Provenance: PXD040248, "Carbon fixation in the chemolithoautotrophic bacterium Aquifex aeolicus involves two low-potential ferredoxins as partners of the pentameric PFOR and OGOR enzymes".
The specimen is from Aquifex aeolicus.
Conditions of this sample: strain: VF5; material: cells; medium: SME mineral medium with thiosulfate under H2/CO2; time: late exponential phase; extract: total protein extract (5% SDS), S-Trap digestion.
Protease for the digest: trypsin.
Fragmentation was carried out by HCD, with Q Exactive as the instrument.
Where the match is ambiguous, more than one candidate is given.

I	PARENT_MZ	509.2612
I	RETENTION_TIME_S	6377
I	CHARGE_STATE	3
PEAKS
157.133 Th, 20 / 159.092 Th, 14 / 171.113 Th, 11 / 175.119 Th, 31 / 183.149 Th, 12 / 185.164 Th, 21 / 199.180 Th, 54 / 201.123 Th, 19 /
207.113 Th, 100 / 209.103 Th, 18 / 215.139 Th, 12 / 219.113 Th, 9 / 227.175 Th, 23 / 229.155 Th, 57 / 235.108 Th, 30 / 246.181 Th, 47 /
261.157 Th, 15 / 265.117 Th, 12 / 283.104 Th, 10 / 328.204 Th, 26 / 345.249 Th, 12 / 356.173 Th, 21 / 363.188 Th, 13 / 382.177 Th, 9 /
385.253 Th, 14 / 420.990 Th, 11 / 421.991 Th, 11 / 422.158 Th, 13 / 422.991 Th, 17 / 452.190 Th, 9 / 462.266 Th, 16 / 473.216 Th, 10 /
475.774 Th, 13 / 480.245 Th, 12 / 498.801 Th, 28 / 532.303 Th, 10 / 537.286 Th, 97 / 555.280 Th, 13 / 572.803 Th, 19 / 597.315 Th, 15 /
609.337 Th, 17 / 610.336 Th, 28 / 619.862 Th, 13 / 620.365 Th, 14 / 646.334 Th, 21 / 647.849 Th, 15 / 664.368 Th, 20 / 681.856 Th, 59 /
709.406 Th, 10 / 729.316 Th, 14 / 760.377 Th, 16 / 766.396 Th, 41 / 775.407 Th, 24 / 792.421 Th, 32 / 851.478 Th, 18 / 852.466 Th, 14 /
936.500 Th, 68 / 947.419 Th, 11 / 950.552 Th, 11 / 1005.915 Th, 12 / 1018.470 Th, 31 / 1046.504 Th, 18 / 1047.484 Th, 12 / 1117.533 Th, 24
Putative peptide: YAFAHGIYEEVVK (confidence 0.99)
Calculated monoisotopic mass: 1524.7613 Da; Error: +0.3 ppm; Cleavages seen: 8 of 12; Neutral mass: 1524.762 Da
Marked peaks:
246.181 y2 +VK
345.249 y3 +V
766.396 y6 +YEE
936.500 y8 +GI
537.286 y9++ +H
572.803 y10++ +A
646.334 y11++ +F
681.856 y12++ +A
235.108 b2 +YA
382.177 b3 +F
760.377 b7
229.155 y2-NH3
207.113 a2
356.173 int FAH
422.158 int YEE